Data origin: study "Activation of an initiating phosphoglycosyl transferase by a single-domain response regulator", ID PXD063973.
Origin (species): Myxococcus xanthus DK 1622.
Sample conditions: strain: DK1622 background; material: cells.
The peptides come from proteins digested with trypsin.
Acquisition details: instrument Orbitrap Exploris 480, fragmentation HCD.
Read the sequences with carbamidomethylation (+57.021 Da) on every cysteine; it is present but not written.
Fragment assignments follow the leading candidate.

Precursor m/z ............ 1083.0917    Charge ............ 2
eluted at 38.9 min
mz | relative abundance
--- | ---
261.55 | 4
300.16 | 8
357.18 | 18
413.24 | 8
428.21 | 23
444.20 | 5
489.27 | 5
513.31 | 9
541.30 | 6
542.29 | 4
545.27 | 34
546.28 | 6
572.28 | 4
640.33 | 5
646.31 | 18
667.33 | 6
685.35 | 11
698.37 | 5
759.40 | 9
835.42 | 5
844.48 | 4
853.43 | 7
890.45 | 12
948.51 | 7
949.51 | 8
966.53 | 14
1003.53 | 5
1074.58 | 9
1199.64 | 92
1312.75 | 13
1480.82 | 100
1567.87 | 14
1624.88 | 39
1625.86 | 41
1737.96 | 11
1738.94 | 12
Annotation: 545.27 y5, 646.31 y6 +T, 759.40 y7 +L, 890.45 y8 +M, 1003.53 y9 +L, 1199.64 y11 +PV, 1312.75 y12 +L, 1480.82 y14 +PA, 1567.87 y15 +S, 1624.88 y16 +G, 1737.96 y17 +L, 357.18 b3 +LQD, 428.21 b4 +A, 541.30 b5 +L, 685.35 b7 +GS, 966.53 b10 +PAL, 667.33 b7-H2O, 835.42 b9-H2O, 948.51 b10-H2O, 949.51 b10-NH3, 513.31 a5, 1074.58 precursor-NH3++, 300.16 int(DAL)
Rank 1: LQDALGSPALPVLMLTPSADR - high
Modifications: none | Elemental formula: C95H161N25O30S | Mass error: +5.8 ppm | Intensity explained: 81% | Protein's organism: Myxococcus xanthus | Order not shown by the fragments: L1-D3, P8-A9, P11-V12, P17-R21